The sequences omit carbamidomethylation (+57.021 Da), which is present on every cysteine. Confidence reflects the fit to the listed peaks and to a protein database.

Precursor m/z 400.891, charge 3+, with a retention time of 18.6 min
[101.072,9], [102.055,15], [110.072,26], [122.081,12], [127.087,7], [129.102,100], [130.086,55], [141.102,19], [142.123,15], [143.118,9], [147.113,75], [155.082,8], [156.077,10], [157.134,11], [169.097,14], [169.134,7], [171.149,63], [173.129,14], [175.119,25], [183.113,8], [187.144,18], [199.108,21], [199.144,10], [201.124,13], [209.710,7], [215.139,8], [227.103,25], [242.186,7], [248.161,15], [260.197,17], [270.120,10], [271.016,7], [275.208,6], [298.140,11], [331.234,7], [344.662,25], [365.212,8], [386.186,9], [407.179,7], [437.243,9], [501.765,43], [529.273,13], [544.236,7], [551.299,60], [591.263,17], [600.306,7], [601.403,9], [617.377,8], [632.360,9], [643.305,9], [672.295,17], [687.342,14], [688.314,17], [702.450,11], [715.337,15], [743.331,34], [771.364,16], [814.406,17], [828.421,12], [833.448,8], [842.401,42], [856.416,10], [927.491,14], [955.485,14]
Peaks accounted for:
  147.113 y1 +K
  260.197 y2 +I
  331.234 y3 +A
  437.243 y7^2+
  501.765 y8^2+ +E
  551.299 y9^2+ +V
  199.144 b2 +VV
  129.102 y1-H2O
  130.086 y1-NH3
  242.186 y2-H2O
  171.149 a2
  544.236 int(EREE)
  101.072 immonium Q
  102.055 immonium E
Ranking: {"VVEREEQAIK": "high"}
Modified residues: none; Chemical formula: C51H89N15O18; Bonds covered: 6 of 9; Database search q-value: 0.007

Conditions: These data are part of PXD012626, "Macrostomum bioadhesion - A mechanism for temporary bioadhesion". Species sampled: Macrostomum lignano. The protease here was trypsin. These are HCD spectra acquired on Q Exactive.